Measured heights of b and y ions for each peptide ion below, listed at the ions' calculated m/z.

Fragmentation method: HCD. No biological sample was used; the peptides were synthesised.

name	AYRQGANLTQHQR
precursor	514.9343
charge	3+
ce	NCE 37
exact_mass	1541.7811
|m/z|Intensity|label|
|:---|:---|:---|
|175.12|304|y_1|
|220.62|136|y_3^2|
|303.18|292|y_2|
|335.17|63|y_5^2|
|381.19|98|b_7^2|
|391.21|77|b_3|
|437.73|52|b_8^2|
|440.24|660|y_3|
|519.27|55|b_4|
|568.30|703|y_4|
|576.29|122|b_5|
|620.81|38|b_11^2|
|647.33|397|b_6|
|654.85|71|y_11^2|
|669.34|792|y_5|
|736.38|46|y_12^2|
|761.37|1000|b_7|
|782.43|128|y_6|
|874.45|145|b_8|
|896.47|77|y_7|
|1103.56|38|b_10|
END

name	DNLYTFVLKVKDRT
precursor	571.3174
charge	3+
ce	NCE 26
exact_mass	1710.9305
|m/z|Intensity|label|
|:---|:---|:---|
|120.07|14|y_1|
|230.08|514|b_2|
|260.15|2|y_4^2|
|276.17|22|y_2|
|309.68|7|y_5^2|
|343.16|154|b_3|
|373.73|14|y_6^2|
|391.19|16|y_3|
|430.27|22|y_7^2|
|479.81|37|y_8^2|
|506.22|17|b_4|
|519.29|19|y_4|
|553.34|147|y_9^2|
|603.86|678|y_10^2|
|607.27|7|b_5|
|618.36|26|y_5|
|685.40|1000|y_11^2|
|741.94|447|y_12^2|
|746.45|19|y_6|
|798.96|6|y_13^2|
|859.54|14|y_7|
|958.60|4|y_8|
|1105.67|2|y_9|
END

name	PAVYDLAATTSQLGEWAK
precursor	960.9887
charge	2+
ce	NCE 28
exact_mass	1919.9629
|m/z|Intensity|label|
|:---|:---|:---|
|147.11|68|y_1|
|169.10|633|b_2|
|218.15|94|y_2|
|268.17|751|b_3|
|404.23|207|y_3|
|431.23|212|b_4|
|533.27|68|y_4|
|546.26|652|b_5|
|590.29|292|y_5|
|659.34|283|b_6|
|703.38|197|y_6|
|730.38|373|b_7|
|801.41|240|b_8|
|831.44|86|y_7|
|876.94|32|y_16^2|
|902.46|128|b_9|
|918.47|272|y_8|
|1019.52|363|y_9|
|1120.56|653|y_10|
|1191.60|1000|y_11|
|1218.60|53|b_12|
|1262.64|887|y_12|
|1331.68|36|b_13|
|1375.72|338|y_13|
|1490.75|369|y_14|
|1517.75|69|b_15|
|1653.81|332|y_15|
|1752.88|78|y_16|
|1823.92|32|y_17|
END

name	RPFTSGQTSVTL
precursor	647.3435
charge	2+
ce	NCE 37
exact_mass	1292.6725
|m/z|Intensity|label|
|:---|:---|:---|
|132.10|220|y_1|
|233.15|1000|y_2|
|254.16|109|b_2|
|323.67|17|b_6^2|
|387.70|231|b_7^2|
|401.23|132|b_3|
|438.22|101|b_8^2|
|481.74|35|b_9^2|
|502.28|138|b_4|
|581.80|71|b_11^2|
|589.31|242|b_5|
|646.33|328|b_6|
|774.39|590|b_7|
|875.44|262|b_8|
|962.47|825|b_9|
|1061.54|413|b_10|
|1162.59|52|b_11|
END

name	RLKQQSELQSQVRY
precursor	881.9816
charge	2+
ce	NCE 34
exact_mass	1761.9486
|m/z|Intensity|label|
|:---|:---|:---|
|182.08|83|y_1|
|270.19|224|b_2|
|338.18|247|y_2|
|398.29|232|b_3|
|435.74|78|b_7^2|
|437.25|124|y_3|
|492.29|141|b_8^2|
|526.35|203|b_4|
|556.31|198|b_9^2|
|565.31|120|y_4|
|599.83|234|b_10^2|
|652.34|228|y_5|
|654.40|197|b_5|
|663.86|292|b_11^2|
|713.39|188|b_12^2|
|741.44|124|b_6|
|747.39|163|y_12^2|
|780.40|233|y_6|
|791.44|1000|b_13^2|
|803.93|80|y_13^2|
|870.48|658|b_7|
|893.48|610|y_7|
|983.56|334|b_8|
|1022.53|155|y_8|
|1109.56|303|y_9|
|1111.62|405|b_9|
|1198.65|146|b_10|
|1237.62|312|y_10|
|1326.71|167|b_11|
|1365.68|293|y_11|
|1425.78|125|b_12|
|1493.77|250|y_12|
|1606.85|254|y_13|
END

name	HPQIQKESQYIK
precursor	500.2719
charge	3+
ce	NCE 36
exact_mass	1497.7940
|m/z|Intensity|label|
|:---|:---|:---|
|147.11|855|y_1|
|182.09|34|b_3^2|
|235.12|1000|b_2|
|260.20|377|y_2|
|363.18|459|b_3|
|423.26|315|y_3|
|431.23|95|b_7^2|
|474.75|105|b_8^2|
|476.26|484|b_4|
|538.78|88|b_9^2|
|551.32|102|y_4|
|568.82|36|y_9^2|
|604.32|457|b_5|
|620.31|40|b_10^2|
|632.85|36|y_10^2|
|638.35|607|y_5|
|681.37|247|y_11^2|
|767.39|587|y_6|
|861.46|54|b_7|
|895.49|343|y_7|
|1023.55|127|y_8|
|1136.63|164|y_9|
|1264.69|13|y_10|
END

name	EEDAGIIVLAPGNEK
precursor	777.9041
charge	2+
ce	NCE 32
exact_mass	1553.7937
|m/z|Intensity|label|
|:---|:---|:---|
|147.11|11|y_1|
|259.09|36|b_2|
|374.12|69|b_3|
|390.20|26|y_3|
|445.16|13|b_4|
|447.22|45|y_4|
|502.18|119|b_5|
|544.27|1000|y_5|
|615.31|375|y_6|
|728.39|238|y_7|
|827.46|355|y_8|
|940.55|445|y_9|
|1053.63|54|y_10|
|1110.65|132|y_11|
|1181.69|28|y_12|
|1296.72|31|y_13|
END

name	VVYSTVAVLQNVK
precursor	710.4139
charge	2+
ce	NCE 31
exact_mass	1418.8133
|m/z|Intensity|label|
|:---|:---|:---|
|147.11|562|y_1|
|199.14|866|b_2|
|360.22|222|y_3|
|362.21|302|b_3|
|488.28|143|y_4|
|601.37|418|y_5|
|700.44|388|y_6|
|771.47|1000|y_7|
|870.54|614|y_8|
|971.59|336|y_9|
|1058.62|501|y_10|
|1221.68|840|y_11|
END